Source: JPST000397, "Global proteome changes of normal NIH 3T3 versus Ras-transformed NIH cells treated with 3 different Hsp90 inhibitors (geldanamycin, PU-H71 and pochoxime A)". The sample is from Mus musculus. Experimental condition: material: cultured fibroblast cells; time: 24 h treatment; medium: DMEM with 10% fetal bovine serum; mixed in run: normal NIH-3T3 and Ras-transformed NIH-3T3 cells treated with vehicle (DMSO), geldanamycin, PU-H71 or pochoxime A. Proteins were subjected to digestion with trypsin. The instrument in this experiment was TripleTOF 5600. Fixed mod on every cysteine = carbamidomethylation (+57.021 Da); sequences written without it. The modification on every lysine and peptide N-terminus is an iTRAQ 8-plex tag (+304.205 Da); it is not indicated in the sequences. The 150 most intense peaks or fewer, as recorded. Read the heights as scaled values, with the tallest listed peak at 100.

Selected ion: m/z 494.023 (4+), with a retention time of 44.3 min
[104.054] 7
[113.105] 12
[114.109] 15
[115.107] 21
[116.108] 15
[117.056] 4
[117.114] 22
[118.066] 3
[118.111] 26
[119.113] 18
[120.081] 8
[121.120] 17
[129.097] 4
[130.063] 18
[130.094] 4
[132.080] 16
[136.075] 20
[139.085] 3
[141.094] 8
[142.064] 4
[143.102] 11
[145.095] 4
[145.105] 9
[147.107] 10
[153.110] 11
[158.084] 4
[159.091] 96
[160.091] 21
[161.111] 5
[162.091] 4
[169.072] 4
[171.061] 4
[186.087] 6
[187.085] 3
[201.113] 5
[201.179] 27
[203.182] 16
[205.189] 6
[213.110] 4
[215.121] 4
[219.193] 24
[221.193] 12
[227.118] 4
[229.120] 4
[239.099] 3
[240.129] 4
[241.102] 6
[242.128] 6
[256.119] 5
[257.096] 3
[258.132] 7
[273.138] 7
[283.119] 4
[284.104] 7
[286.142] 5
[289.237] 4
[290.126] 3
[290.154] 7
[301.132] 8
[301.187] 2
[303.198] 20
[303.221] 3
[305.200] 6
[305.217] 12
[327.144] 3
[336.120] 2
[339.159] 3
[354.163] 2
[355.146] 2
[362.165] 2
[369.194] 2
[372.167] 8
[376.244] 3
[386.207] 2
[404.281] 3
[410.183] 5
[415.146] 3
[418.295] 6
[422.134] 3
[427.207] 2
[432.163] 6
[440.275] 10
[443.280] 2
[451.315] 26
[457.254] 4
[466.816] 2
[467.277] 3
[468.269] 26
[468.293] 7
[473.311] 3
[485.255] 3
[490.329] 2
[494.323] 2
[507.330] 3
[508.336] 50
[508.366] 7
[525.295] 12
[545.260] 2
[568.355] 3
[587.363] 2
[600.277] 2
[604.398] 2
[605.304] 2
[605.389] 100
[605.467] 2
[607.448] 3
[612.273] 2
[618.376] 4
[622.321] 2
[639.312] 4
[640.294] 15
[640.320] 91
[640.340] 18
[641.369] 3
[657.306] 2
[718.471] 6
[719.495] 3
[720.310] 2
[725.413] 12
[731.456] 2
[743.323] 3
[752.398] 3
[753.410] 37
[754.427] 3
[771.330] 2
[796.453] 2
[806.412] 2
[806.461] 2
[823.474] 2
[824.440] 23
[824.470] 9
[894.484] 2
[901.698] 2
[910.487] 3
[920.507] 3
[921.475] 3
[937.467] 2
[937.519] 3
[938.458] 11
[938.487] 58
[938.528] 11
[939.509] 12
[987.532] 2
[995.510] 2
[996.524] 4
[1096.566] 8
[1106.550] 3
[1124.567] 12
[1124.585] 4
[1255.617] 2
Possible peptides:
1) YGDLANWMIPGK	near certain
Mods: only the fixed ones
Chemical formula: C77[13C]14H141N21[15N]2O23S
Explained intensity: 56%
Backbone bonds with an ion: 11 of 11
Protein: Succinyl-CoA:3-ketoacid coenzyme A transferase 1, mitochondrial (Oxct1, Q9D0K2)
Residues: 407-418
Precursor neutral mass: 1972.063 Da
Identified fragments: 605.389 [y3]; 159.091 [immonium W]; 640.320 [b3]; 938.487 [b6]; 508.336 [y2]; 753.410 [b4]; 118.111 [reporter]; 451.315 [y1]; 468.269 [b1]; 824.440 [b5]; 117.114 [reporter]; 115.107 [reporter]; 303.198 [y3^2]; 136.075 [immonium Y]; 119.113 [reporter]; 121.120 [reporter]; 114.109 [reporter]; 116.108 [reporter]; 113.105 [reporter]; 1124.567 [b7]; 525.295 [b2]; 725.413 [a4]; 440.275 [a1]; 1096.566 [a7]; 372.167 [int(ANW)]; 104.054 [immonium M]; 186.087 [int(AN)]; 718.471 [y4]; 1106.550 [b7-H2O]; 910.487 [a6]; 490.329 [y2-H2O]